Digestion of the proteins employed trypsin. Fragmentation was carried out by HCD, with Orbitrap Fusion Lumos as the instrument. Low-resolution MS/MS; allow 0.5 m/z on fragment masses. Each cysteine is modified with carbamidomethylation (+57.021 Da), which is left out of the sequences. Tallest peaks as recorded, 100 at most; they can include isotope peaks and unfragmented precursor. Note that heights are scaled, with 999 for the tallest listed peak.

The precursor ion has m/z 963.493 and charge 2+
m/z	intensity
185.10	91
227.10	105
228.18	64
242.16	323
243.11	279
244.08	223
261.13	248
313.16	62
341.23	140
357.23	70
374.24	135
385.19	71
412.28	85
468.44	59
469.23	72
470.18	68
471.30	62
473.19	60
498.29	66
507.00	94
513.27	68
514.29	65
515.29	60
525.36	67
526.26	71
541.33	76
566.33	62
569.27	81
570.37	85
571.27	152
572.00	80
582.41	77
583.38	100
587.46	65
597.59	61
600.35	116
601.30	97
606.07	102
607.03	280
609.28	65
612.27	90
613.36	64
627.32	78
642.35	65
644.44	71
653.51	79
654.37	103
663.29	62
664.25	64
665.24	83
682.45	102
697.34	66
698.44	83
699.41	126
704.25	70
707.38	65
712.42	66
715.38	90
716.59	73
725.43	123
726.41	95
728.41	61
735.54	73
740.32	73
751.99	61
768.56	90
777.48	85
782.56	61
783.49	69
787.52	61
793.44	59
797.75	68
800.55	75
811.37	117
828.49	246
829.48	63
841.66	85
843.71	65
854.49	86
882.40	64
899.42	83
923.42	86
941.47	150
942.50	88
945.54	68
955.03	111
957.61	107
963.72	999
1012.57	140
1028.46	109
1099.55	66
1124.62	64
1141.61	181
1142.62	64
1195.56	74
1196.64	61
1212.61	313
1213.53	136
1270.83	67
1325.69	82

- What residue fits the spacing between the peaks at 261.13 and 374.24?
  The gap comes to 113.11. The residue that fits is leucine or isoleucine (L/I), residue mass 113.08.

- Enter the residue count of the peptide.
  18 residues long.

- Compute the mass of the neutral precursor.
  1924.971 Da, which is the difference m/z − 1.00728 multiplied by 2.

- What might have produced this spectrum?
    IANGEDVELAEAIQVLQN (confidence 0.98)

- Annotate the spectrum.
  [(261.13, "y2"), (374.24, "y3"), (185.10, "b2"), (600.35, "b6"), (699.41, "b7"), (828.49, "b8"), (941.47, "b9"), (1012.57, "b10"), (1141.61, "b11"), (1212.61, "b12"), (1325.69, "b13"), (357.23, "y3-NH3"), (582.41, "b6-H2O"), (682.45, "b7-NH3"), (811.37, "b8-NH3"), (923.42, "b9-H2O"), (1124.62, "b11-NH3"), (800.55, "a8"), (583.38, "y5-H2O or b6-NH3"), (829.48, "b8 13C"), (942.50, "b9 13C"), (1142.62, "b11 13C"), (1213.53, "b12 13C")]

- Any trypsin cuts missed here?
  The peptide contains none.

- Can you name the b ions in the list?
  b2, b6, b7, b8, b9, b10, b11, b12 and b13.